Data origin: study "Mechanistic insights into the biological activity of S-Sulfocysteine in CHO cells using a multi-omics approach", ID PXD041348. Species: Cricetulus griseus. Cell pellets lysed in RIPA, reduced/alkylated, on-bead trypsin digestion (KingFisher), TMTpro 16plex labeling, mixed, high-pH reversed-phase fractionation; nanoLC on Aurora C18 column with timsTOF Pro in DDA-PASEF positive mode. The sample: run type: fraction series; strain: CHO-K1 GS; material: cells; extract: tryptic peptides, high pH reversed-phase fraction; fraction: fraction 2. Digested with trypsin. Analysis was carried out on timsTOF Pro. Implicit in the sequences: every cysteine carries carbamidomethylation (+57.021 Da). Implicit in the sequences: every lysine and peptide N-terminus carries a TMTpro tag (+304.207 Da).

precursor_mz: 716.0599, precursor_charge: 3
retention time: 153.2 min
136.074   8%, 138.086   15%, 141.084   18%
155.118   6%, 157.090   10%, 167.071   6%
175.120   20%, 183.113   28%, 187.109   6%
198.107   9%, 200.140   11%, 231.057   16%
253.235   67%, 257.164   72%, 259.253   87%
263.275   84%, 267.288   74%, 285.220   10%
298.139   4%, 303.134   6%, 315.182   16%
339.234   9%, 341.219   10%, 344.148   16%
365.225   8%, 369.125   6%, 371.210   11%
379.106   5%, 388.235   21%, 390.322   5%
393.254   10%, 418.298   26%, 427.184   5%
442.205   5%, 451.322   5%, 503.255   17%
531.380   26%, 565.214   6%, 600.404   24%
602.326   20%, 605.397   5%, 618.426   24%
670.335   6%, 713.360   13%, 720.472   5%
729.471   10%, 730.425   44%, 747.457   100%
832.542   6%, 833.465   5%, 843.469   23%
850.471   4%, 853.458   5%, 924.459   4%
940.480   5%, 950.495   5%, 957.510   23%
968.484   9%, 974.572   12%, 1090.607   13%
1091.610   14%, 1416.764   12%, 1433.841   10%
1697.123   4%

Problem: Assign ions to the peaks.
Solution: y1 = 175.12, y2-NH3 = 257.16, LQV internal = 341.22, LDD internal = 344.15, y3-NH3 = 371.21, y3 = 388.24, b1 = 418.30, y4 = 503.26, b2 = 531.38, b3-H2O = 600.40, y5 = 602.33, b3 = 618.43, y6-NH3 = 713.36, b4 = 747.46, y7 = 843.47, y8-NH3 = 940.48, y8 = 957.51, b7 = 1090.61, b7 13C = 1091.61, b10 = 1416.76

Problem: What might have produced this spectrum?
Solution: LLSELDDVNLQVDNVR
Confidence: firm